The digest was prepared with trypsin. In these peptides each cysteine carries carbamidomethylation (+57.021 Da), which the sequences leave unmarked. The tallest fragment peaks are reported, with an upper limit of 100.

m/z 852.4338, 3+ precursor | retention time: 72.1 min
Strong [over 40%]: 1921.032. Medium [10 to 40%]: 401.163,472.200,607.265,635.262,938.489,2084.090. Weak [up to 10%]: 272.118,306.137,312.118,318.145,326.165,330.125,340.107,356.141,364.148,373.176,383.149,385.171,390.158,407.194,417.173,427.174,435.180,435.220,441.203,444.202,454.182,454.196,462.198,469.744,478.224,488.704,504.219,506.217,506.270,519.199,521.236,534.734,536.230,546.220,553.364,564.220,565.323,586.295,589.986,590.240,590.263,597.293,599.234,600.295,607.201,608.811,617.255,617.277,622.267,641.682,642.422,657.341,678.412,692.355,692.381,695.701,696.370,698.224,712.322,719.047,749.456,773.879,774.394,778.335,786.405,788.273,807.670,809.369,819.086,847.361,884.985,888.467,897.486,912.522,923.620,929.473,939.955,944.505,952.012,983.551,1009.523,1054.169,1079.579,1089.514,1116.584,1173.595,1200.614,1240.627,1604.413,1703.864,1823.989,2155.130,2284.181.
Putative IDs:
1. AEAEAYPGPSLIIAYAPCINHGIK: 90%
Modifications: only the fixed ones | Molecular formula: C116H179N29O34S | Error: -3.7 ppm | Intensity explained: 55% | Bond coverage: 7 of 23 | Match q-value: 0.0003
Peaks accounted for: 938.489: y8 | 469.744: y8^2 | 1009.523: y9 | 1823.989: y17 | 1921.032: y18 | 2084.090: y19 | 2155.130: y20 | 2284.181: y21 | 401.163: b4 | 472.200: b5 | 635.262: b6 | 952.012: y18-H2O^2 | 383.149: b4-H2O | 454.196: b5-H2O | 617.255: b6-H2O | 318.145: int(YPG) | 364.148: int(EAY)